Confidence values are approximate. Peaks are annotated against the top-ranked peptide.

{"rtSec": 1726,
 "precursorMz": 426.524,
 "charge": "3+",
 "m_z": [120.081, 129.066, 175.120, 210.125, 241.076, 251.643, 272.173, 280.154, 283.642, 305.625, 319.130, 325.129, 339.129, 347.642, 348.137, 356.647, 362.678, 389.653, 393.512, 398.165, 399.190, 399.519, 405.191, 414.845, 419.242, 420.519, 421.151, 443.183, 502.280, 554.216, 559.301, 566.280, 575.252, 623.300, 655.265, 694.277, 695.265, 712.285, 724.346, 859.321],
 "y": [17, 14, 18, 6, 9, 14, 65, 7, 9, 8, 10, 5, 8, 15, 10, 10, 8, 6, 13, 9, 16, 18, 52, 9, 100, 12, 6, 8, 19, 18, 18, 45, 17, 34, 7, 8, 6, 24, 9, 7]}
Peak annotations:
- 120.08: immonium F
- 175.12: y1
- 210.13: y3++
- 251.64: y4-CH4SO++
- 272.17: y2
- 283.64: y4++
- 319.13: b6-H2O++
- 347.64: b7-H2O++
- 348.14: b7-NH3++
- 356.65: b7++
- 362.68: y6++
- 405.19: prec-CH4SO+++
- 419.24: y3
- 420.52: prec-H2O+++
- 502.28: y4-CH4SO
- 554.22: b5
- 559.30: y5-CH4SO
- 566.28: y4
- 623.30: y5
- 655.27: b6
- 694.28: b7-H2O
- 695.27: b7-NH3
- 712.29: b7
- 724.35: y6
- 859.32: b8
Peptide call: AC[Carbamidomethyl]HGQTGM[Oxidation]FPR, 0.99
PTMs: carbamidomethylation on C2 and oxidation on M8
Bonds covered: 6 of 10
Protein match: Growth factor receptor-bound protein 2 (GRB2, P62993)
Position in protein: 197-207
Protein's organism: Homo sapiens
Measured neutral mass: 1276.550 Da
Order not shown by the fragments: A1-Q5

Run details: Derived from Homo sapiens. Ion dissociation was performed by HCD.